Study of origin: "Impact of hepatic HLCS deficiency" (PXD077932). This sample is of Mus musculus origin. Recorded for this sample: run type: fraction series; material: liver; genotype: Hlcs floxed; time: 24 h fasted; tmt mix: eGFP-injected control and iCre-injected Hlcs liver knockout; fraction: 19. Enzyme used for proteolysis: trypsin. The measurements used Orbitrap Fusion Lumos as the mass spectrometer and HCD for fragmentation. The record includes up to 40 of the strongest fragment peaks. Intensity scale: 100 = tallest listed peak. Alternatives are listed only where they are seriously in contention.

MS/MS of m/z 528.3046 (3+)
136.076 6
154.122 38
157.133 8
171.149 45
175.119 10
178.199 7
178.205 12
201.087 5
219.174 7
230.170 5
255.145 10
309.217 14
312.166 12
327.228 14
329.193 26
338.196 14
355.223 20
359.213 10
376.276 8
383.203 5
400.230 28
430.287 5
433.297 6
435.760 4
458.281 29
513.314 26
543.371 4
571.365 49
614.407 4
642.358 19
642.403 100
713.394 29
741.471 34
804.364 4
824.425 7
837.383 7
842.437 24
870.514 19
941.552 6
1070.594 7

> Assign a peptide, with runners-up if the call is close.
(+229.16)-EVLAVEAELAGPR (secure)

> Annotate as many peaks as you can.
y1	175.119
internal EA	201.087
tag ion	230.170
y2-NH3	255.145
y3-NH3	312.166
y3	329.193
b1	359.213
y4-NH3	383.203
y4	400.230
a2	430.287
b2	458.281
y5	513.314
a3	543.371
b3	571.365
a4	614.407
y6	642.358
b4	642.403
y7	713.394
b5	741.471
y8-H2O	824.425
y8	842.437
b6	870.514
b7	941.552
b8	1070.594